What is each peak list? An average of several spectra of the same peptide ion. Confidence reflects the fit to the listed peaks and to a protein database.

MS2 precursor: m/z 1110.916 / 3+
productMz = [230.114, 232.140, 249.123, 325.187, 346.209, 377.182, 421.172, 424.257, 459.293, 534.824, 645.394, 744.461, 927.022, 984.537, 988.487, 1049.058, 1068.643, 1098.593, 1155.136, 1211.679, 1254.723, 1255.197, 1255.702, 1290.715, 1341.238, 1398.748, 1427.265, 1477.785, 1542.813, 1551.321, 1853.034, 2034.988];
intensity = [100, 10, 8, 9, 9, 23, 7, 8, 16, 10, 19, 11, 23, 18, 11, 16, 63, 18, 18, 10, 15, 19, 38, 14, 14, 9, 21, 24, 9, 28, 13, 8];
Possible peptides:
#1 TQFTGDTASLLVEN[Deamidated]GRGNTLWPQVVSVLQAK (confidence 98%)
Calculated mass: 3329.7256 Da; Intensity explained: 95%; Bonds covered: 19 of 30; Order taken from the database: T1-Q2, G15-L20, P22-V24, S26-V27, Q29-K31
Matched peaks:
346.209 y3
459.293 y4
645.394 y6
744.461 y7
1068.643 y10
534.824 y10++
1254.723 y11
1853.034 y17
927.022 y17++
984.537 y18++
1049.058 y19++
1098.593 y20++
1155.136 y21++
1211.679 y22++
1255.197 y23++
1290.715 y24++
1341.238 y25++
1398.748 y26++
1427.265 y27++
1477.785 y28++
1551.321 y29++
230.114 b2
377.182 b3
1542.813 y29-NH3++
249.123 int. FT
325.187 int. PQV
421.172 int. FTGD
424.257 int. PQVV
1255.702 y23++ isotope

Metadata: Material from Escherichia coli was analysed. Fragment ions were generated by HCD.